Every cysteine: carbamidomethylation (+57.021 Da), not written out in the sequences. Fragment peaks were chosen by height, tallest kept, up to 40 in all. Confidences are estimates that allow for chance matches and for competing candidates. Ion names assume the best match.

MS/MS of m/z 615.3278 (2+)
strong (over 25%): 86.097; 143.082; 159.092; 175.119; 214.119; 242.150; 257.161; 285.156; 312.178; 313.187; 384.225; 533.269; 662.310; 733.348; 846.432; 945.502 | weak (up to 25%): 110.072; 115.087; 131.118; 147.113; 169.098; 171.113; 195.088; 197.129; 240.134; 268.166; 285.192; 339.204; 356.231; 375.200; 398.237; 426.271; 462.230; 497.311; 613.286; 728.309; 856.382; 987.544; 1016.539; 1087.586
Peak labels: 175.119 y1 +R, 375.200 y3 +AE, 462.230 y4 +S, 533.269 y5 +A, 662.310 y6 +E, 733.348 y7 +A, 846.432 y8 +L, 945.502 y9 +V, 1016.539 y10 +A, 1087.586 y11 +A, 143.082 b2 +AA, 214.119 b3 +A, 285.156 b4 +A, 384.225 b5 +V, 497.311 b6 +L, 115.087 a2, 257.161 a4, 356.231 a5, 171.113 int AV, 242.150 int AAV, 313.187 int AAAV, 86.097 Imm-L/I
Top hit: AAAAVLAEASAER (0.99)
Calculated monoisotopic mass: 1228.6412 Da
Error: -0.1 ppm
Share of listed intensity explained: 77%
Bond coverage: 10 of 12
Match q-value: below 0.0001
Protein's organism: Paracoccus denitrificans
Observed mass: 1228.641 Da

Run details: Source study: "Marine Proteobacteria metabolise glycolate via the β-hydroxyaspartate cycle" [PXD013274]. Sample organism: Paracoccus denitrificans PD1222. Conditions of this sample: strain: PD1222; material: cells; time: mid-exponential phase; extract: SDS lysate, tryptic peptides (SP3). Digestion enzyme: trypsin. MS instrument: Q Exactive.